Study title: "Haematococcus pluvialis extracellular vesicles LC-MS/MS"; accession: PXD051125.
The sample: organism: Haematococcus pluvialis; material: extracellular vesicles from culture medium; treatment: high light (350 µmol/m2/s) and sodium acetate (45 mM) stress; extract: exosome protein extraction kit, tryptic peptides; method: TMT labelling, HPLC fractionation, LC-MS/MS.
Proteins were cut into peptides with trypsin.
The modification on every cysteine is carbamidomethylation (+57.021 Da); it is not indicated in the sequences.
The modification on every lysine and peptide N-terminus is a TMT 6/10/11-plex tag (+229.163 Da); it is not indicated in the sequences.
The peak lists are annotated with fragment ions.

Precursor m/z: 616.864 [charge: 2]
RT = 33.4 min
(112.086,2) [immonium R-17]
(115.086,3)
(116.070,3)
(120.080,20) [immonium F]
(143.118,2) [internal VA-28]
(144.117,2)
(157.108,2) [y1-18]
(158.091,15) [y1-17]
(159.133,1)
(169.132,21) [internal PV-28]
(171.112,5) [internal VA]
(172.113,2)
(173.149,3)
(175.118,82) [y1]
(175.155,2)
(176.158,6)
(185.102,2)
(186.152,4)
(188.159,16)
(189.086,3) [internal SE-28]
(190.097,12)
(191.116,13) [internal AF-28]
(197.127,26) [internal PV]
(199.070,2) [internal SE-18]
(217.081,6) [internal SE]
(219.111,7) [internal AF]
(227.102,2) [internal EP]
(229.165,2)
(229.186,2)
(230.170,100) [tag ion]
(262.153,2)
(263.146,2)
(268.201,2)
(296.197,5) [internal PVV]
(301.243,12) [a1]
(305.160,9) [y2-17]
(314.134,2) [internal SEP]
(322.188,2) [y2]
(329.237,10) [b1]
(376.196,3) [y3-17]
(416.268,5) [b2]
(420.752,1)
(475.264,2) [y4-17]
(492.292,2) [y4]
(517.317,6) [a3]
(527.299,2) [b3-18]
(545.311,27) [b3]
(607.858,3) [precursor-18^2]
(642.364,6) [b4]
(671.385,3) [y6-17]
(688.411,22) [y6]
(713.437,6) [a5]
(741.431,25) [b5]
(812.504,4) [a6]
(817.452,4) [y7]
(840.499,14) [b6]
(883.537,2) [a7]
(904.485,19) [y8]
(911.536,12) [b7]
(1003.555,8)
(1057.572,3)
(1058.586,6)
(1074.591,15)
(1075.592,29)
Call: VSEPVVAFR
Probability: 0.99
PTMs: only the fixed ones
Chemical formula: C54[13C]4H94N13[15N]O15
Matched intensity: 80%
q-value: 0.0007
Protein: Elongation factor (HaLaN_31054, A0A6A0AI27)
Location: 41-49
Observed mass: 1231.713 Da
Residues the ladder does not order: none